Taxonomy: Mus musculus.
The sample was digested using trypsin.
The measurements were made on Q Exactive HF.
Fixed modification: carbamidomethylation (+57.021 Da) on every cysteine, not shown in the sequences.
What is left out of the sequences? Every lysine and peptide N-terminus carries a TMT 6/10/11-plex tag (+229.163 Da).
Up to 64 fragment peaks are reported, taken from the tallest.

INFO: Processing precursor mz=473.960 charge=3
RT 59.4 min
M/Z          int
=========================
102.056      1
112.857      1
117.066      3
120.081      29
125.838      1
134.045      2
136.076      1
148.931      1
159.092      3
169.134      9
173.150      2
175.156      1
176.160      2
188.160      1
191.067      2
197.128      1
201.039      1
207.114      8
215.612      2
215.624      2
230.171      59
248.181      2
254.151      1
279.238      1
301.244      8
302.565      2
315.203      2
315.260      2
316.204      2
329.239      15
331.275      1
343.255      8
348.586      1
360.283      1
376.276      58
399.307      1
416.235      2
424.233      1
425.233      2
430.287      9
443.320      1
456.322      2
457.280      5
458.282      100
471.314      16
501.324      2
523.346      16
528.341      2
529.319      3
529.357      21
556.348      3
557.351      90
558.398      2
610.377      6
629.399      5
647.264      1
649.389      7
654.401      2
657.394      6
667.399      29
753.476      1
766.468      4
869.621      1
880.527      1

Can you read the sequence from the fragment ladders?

Given a precursor m/z of 473.960 and a charge of 3+, the neutral mass equals 1418.858 Da.

From a start of water plus a proton (19.018), the y ions read from the C-terminal end:
y1 376.276: +357.258 = K(+229.16)
y2 523.346: +147.070 = F
y3 610.377: +87.031 = S
y4 667.399: +57.022 = G
y5 766.468: +99.069 = V
How far from the last y ion to MH+? 653.40 = a gap, left open

With a proton (1.007) as the starting point, the b ladder from the N-terminus reads:
b1 329.239: +328.232 = V with the terminal +229.16
b2 458.282: +129.043 = E
b3 557.351: +99.069 = V
b4 654.401: +97.050 = P
b5 753.476: +99.075 = V

VEVPVGSFK is the matched peptide, and its calculated mass is 1418.854 Da.

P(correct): 0.99
Marked peaks:
102.06 E immonium
120.08 F immonium
169.13 VP-CO internal
197.13 VP internal
230.17 whole tag
254.15 PVG internal
301.24 a1
329.24 b1
376.28 y1
430.29 a2
458.28 b2
523.35 y2
529.36 a3
557.35 b3
610.38 y3
649.39 y4-H2O
654.40 b4
667.40 y4
753.48 b5
766.47 y5